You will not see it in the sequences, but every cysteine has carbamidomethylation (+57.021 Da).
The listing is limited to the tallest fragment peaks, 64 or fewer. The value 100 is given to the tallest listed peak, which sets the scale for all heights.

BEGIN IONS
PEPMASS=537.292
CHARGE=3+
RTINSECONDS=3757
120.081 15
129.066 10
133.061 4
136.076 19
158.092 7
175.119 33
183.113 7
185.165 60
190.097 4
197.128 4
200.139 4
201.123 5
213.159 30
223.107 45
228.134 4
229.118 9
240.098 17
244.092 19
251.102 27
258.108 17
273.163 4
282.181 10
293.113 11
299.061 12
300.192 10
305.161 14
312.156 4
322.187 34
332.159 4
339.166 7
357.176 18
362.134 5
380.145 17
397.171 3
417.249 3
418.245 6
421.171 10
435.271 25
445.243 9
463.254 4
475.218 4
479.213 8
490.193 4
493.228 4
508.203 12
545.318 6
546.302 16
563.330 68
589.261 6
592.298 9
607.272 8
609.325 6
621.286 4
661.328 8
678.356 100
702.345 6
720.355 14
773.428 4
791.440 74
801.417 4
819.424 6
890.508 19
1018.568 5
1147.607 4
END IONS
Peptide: IVSYEQVLDQLFR (high, 99%)
Modifications: none
Molecular formula: C74H116N18O22
Bond coverage: 11 of 12
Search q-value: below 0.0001
Measured neutral mass: 1608.854 Da
Interpreted peaks: {"imm F": 120.081, "imm Y": 136.076, "y1-NH3": 158.092, "y1": 175.119, "a2": 185.165, "int(QV-CO)": 200.139, "int(LD-CO)": 201.123, "b2": 213.159, "int(SY-CO)": 223.107, "int(QV)": 228.134, "int(LD)": 229.118, "int(EQ-H2O)": 240.098, "int(DQ)": 244.092, "int(SY)": 251.102, "int(EQ)": 258.108, "b3-H2O": 282.181, "int(YE)": 293.113, "b3": 300.192, "y2-NH3": 305.161, "y2": 322.187, "int(EQV-H2O)": 339.166, "int(EQV)": 357.176, "int(SYE-H2O)": 362.134, "int(SYE)": 380.145, "y3-NH3": 418.245, "int(YEQ)": 421.171, "y3": 435.271, "b4-H2O": 445.243, "b4": 463.254, "int(VSYE)": 479.213, "int(SYEQ)": 508.203, "y4-H2O": 545.318, "y4-NH3": 546.302, "y4": 563.330, "b5": 592.298, "y5-NH3": 661.328, "y5": 678.356, "b6-H2O": 702.345, "b6": 720.355, "y6-H2O": 773.428, "y6": 791.440, "b7-H2O": 801.417, "b7": 819.424, "y7": 890.508, "y8": 1018.568, "y9": 1147.607}

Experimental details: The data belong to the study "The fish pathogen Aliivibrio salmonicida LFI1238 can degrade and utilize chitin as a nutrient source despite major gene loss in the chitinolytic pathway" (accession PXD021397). Sampled organism(s): Aliivibrio salmonicida LFI1238. Experimental condition: strain: LFI1238; medium: minimal medium with 1% beta-chitin as sole carbon source; time: mid-exponential phase. Cleaved with trypsin. The fragmentation method was HCD, and the measurements were made on Q Exactive.